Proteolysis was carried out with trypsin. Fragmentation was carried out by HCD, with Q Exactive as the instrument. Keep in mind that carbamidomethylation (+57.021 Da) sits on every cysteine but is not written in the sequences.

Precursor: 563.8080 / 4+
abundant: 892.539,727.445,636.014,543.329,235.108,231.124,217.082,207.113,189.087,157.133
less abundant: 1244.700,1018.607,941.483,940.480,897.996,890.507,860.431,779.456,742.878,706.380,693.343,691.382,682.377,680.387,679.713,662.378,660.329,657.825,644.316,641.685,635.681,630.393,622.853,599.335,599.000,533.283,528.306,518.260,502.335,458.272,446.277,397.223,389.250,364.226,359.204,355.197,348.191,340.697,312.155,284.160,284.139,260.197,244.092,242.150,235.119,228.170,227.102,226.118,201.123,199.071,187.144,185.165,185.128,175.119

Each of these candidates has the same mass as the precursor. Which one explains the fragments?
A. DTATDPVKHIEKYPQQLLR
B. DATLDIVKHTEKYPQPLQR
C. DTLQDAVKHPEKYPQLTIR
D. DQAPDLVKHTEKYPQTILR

Candidate C: DTLQDAVKHPEKYPQLTIR.

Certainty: firm, 99%
Fragment ions: 175.119: y1, 189.087: a2, 199.071: b2-H2O, 217.082: b2, 312.155: b3-H2O, 355.197: int. PEK, 364.226: y6(2+), 389.250: y3, 502.335: y4, 518.260: int. PEKY, 599.000: y15(3+), 599.335: y15(3+) isotope, 622.853: y10(2+), 630.393: y5, 641.685: y16(3+), 682.377: y11-H2O(2+), 691.382: y11(2+), 727.445: y6, 890.507: y7, 897.996: y15(2+), 1018.607: y8, 1244.700: y10
Probable co-eluting peptide: AYLVHPWLK/2 at m/z 563.82, with 235.108: b2, 260.197: y2, 348.191: b3, 446.277: y3, 543.329: y4, 680.387: y5, 779.456: y6, 892.539: y7